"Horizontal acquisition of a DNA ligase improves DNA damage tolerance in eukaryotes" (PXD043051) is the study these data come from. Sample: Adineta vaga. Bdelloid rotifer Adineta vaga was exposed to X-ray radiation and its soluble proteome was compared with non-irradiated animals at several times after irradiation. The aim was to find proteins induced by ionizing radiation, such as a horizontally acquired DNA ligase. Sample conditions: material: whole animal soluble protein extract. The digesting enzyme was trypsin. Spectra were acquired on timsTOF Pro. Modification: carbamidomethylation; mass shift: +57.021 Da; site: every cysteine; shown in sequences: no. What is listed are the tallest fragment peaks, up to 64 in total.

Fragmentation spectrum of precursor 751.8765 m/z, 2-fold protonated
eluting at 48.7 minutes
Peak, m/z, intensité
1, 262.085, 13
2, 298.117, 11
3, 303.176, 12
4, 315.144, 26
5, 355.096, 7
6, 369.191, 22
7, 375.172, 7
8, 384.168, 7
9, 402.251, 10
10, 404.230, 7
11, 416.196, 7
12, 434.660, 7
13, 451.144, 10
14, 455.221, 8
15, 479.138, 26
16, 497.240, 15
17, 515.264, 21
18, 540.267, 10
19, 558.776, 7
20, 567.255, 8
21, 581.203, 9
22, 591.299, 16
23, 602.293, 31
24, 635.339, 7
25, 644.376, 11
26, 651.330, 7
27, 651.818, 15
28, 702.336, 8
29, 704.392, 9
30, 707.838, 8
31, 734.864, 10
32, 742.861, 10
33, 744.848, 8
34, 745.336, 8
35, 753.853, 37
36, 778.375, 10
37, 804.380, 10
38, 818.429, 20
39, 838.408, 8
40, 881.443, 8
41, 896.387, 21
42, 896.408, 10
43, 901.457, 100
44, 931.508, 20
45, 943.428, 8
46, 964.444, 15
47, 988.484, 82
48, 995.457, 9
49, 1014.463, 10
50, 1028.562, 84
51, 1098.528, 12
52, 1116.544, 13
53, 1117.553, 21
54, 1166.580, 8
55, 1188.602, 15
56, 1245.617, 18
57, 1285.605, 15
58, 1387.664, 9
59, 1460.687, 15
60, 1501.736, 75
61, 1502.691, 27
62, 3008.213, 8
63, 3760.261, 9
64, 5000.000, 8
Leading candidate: VTWQSPCEIVQR
Conf.: very high
Close rivals: n/a
Monoisotopic mass: 1501.7347 Da
Error: +2.5 ppm
Intensity explained: 33%
Cleavages seen: 8 of 11
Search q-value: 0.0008
Precursor neutral mass: 1501.738 Da
Peak annotations: 303.176 = y2+; 402.251 = y3+; 644.376 = y5+; 901.457 = y7+; 988.484 = y8+; 1116.544 = y9+; 558.776 = y9++; 651.818 = y10++; 702.336 = y11++; 515.264 = b4+; 602.293 = b5+; 1098.528 = y9-H2O+; 1285.605 = y10-NH3+; 369.191 = b3-H2O+; 742.861 = p-H2O++